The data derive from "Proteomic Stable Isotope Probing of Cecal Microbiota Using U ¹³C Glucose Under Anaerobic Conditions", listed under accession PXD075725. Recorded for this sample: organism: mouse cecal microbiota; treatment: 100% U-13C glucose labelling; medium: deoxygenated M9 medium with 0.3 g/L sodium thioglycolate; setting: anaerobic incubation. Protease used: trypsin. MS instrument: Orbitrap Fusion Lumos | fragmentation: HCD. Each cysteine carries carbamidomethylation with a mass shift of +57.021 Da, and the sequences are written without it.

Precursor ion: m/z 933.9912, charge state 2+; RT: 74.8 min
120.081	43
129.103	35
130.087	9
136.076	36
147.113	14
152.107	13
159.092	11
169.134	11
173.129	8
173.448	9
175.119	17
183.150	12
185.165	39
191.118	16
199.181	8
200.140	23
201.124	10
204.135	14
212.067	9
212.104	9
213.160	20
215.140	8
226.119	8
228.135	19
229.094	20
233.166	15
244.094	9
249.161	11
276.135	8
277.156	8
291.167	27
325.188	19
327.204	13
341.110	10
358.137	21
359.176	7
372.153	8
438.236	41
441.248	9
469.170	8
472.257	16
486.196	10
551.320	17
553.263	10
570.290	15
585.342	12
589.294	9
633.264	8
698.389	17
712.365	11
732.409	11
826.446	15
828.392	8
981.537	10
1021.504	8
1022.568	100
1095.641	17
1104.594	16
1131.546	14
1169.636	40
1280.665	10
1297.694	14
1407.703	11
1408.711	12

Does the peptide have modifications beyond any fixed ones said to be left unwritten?
Modifications to report: none.

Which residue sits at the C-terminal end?
Lysine, i.e. K.

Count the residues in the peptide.
A total of 16 residues.

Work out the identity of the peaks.
147.113 y1 +K; 204.135 y2 +G; 291.167 y3 +S; 438.236 y4 +F; 551.320 y5 +I; 698.389 y6 +F; 826.446 y7 +Q; 1022.568 y9 +PV; 1169.636 y10 +F; 1297.694 y11 +Q; 213.160 b2 +IV; 327.204 b3 +N; 441.248 b4 +N; 570.290 b5 +E; 129.103 y1-H2O; 130.087 y1-NH3; 1280.665 y11-NH3; 553.263 b5-NH3; 828.392 b7-NH3; 185.165 a2; 200.140 int VQ-CO; 228.135 int VQ; 229.094 int NN; 244.094 int NE; 276.135 int QF; 325.188 int PVQ; 358.137 int NNE; 372.153 int NEQ; 472.257 int QFPV; 486.196 int NNEQ; 585.342 int PVQFI; 732.409 int PVQFIF; 120.081 imm(F)

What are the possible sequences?
IVNNEQFPVQFIFSGK (0.99)

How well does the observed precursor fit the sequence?
The computed m/z is 933.9911; the error is therefore +0.1 ppm.

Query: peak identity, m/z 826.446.
Ion: y7. m/z: 826.446. Corresponds to the last 7 residues (QFIFSGK), charge 1+.

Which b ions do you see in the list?
b2, b3, b4 and b5.